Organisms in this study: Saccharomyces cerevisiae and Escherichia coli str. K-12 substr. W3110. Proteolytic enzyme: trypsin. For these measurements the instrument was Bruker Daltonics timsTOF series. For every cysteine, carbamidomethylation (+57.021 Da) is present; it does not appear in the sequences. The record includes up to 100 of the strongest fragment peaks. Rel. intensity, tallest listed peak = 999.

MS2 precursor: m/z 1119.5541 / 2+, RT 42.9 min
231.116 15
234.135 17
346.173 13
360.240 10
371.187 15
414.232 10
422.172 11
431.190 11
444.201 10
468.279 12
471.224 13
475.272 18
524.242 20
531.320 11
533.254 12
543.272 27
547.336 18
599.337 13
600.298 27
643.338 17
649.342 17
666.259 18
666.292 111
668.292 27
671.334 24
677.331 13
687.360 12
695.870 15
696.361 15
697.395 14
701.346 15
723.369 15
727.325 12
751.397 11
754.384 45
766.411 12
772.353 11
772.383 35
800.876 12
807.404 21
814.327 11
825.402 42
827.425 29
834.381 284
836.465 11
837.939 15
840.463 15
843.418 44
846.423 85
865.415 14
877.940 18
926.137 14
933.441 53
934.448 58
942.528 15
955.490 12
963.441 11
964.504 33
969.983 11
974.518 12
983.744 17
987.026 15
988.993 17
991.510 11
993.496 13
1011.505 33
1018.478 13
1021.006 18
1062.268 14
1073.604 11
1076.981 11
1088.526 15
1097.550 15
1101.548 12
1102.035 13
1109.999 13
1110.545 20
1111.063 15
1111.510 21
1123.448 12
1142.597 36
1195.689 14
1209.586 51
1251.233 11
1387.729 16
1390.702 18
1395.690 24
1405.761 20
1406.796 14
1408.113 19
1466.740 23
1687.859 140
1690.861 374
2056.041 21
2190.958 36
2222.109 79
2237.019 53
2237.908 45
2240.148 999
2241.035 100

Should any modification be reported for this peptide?
No modifications to list.

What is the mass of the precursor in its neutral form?
From (m/z − 1.00728) × 2 we get 2237.094 Da.

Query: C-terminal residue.
That is aspartate (D).

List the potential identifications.
1) EAVAATGATASVIYVPAPFCKD	99%

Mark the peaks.
| m/z | ion |
|---|---|
| 422.172 | y3 |
| 666.292 | y5 |
| 834.381 | y7 |
| 933.441 | y8 |
| 1209.586 | y10 |
| 1395.690 | y12 |
| 1466.740 | y13 |
| 934.448 | y18(2+) |
| 969.983 | y19(2+) |
| 371.187 | b4 |
| 543.272 | b6 |
| 600.298 | b7 |
| 671.334 | b8 |
| 772.383 | b9 |
| 843.418 | b10 |
| 1142.597 | b13 |
| 754.384 | b9-H2O |
| 825.402 | b10-H2O |
| 1011.505 | b12-H2O |
| 643.338 | a8 |
| 1110.545 | p-H2O(2+) |
| 1111.063 | p-NH3(2+) |
| 533.254 | internal PFCK |
| 701.346 | internal PAPFCK |

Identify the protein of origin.
Succinate--CoA ligase [ADP-forming] subunit alpha (sucD, P0AGF1, Escherichia coli), residues 59 to 80.

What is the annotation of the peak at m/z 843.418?
m/z: 843.418 | Ion: b10 | Description: the first 10 residues (EAVAATGATA), charge 1+